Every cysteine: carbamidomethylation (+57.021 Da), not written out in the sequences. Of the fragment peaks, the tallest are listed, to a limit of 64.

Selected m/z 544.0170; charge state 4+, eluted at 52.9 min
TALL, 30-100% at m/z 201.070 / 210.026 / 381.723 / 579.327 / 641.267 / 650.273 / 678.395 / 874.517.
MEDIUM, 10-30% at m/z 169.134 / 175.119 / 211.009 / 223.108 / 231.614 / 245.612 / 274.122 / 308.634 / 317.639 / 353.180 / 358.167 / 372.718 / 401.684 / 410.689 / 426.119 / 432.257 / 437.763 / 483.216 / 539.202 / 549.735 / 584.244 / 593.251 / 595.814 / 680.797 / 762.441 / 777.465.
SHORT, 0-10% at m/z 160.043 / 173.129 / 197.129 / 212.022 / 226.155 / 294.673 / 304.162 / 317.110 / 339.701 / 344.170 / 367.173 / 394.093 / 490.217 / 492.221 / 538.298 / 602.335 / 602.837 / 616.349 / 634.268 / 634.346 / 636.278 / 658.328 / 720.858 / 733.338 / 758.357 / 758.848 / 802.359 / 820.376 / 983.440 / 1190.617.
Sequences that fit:
1. HSQHGSVSYN[Deamidated]SNPVVFKER (99%)
Modifications: deamidation on N10; Chemical formula: C94H141N29O31; Calculated mass: 2172.0348 Da; Bonds covered: 15 of 18; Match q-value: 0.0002; Source protein: Filaggrin (FLG, P20930); Location: 3993-4011; Protein's organism: Homo sapiens; Precursor neutral mass: 2172.039 Da; Order not shown by the fragments: H1-H4
Annotated peaks: {"678.395": "y5", "650.273": "b12^2", "579.327": "y4", "641.267": "b12-H2O^2", "874.517": "y7", "317.639": "b6^2", "584.244": "b11-H2O^2", "437.763": "y7^2", "169.134": "internal-PV-CO", "410.689": "b8^2", "401.684": "b8-H2O^2", "549.735": "b10^2", "175.119": "y1", "593.251": "b11^2", "777.465": "y6", "308.634": "b6-H2O^2", "245.612": "b4^2", "274.122": "b5^2", "595.814": "y10^2", "432.257": "y3", "483.216": "b9-H2O^2", "358.167": "b7-H2O^2", "197.129": "internal-PV", "492.221": "b9^2", "802.359": "b8-H2O", "317.110": "internal-N[Deamidated]SN", "367.173": "b7^2", "490.217": "b4", "538.298": "y9^2", "733.338": "b7", "1190.617": "y10", "634.268": "b6", "720.858": "y12^2", "983.440": "b9", "304.162": "y2", "820.376": "b8", "339.701": "y5^2"}

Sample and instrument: The sample was prepared from Homo sapiens. The protease here was trypsin. The peptides were measured on Q Exactive HF.